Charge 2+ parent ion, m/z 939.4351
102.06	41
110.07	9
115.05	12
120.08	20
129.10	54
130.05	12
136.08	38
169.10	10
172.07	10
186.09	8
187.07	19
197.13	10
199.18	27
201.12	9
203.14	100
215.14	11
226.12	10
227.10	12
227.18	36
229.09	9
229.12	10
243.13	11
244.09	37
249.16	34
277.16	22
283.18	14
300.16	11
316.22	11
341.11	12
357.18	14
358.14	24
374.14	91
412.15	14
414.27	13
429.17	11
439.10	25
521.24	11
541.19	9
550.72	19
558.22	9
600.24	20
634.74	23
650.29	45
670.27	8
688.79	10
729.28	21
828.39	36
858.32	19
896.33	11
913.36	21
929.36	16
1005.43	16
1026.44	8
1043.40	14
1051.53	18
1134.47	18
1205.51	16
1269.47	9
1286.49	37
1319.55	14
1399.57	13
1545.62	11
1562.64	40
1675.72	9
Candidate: LYPM(ox)EPEEEANGGEILA
Probability: 99%
Modified residues: oxidation on M4
Molecular formula: C81H124N18O31S
Mass error: +8.3 ppm
Intensity explained: 51%
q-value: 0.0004
From protein: Proenkephalin-A (Penk, P22005)
Organism: Mus musculus
Precursor neutral mass: 1876.856 Da
Labelled peaks: 203.14 y2, 316.22 y3, 277.16 b2, 521.24 b4, 650.29 b5, 1005.43 b8, 1134.47 b9, 1205.51 b10, 1319.55 b11, 1562.64 b14, 1675.72 b15, 1545.62 b14-NH3, 249.16 a2, 229.09 internal NGG, 244.09 internal GGE, 300.16 internal GEI, 357.18 internal GGEI, 358.14 internal NGGE, 374.14 internal PM(ox)E, 600.24 internal PM(ox)EPE, 670.27 internal PEEEAN, 729.28 internal PM(ox)EPEE, 102.06 Imm-E, 136.08 Imm-Y

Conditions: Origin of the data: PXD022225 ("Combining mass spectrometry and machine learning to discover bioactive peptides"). Sample: Mus musculus. The sample: material: brain; strain: C57BL/KS; genotype: Lepr db/+; health: lean control; time: age 15 weeks. Prep note: protease digestion skipped. Fragmentation method: HCD.